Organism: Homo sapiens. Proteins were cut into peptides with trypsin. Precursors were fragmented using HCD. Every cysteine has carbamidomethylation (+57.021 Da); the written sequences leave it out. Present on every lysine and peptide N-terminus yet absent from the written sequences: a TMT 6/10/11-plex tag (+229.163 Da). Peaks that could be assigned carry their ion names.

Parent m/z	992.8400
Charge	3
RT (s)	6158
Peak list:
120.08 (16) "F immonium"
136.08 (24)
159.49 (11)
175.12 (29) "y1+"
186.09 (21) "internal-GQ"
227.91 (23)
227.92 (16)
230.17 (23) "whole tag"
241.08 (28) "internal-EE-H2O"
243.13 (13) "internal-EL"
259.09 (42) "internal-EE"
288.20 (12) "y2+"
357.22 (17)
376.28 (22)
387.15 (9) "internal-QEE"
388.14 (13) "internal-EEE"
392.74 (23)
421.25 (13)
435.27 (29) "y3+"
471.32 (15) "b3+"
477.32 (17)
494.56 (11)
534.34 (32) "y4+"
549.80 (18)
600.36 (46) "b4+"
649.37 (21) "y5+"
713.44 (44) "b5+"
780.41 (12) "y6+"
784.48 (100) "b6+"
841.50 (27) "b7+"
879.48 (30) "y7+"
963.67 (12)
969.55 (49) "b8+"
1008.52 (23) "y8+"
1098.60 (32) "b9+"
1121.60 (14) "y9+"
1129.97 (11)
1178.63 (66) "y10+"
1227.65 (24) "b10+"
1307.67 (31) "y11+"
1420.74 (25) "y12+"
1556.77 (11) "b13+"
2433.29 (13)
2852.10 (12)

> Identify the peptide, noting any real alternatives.
LAGELAGQEEEEALEGLEVMDVFLR, near certain

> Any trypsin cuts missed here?
No.

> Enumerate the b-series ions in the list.
b3, b4, b5, b6, b7, b8, b9, b10 and b13.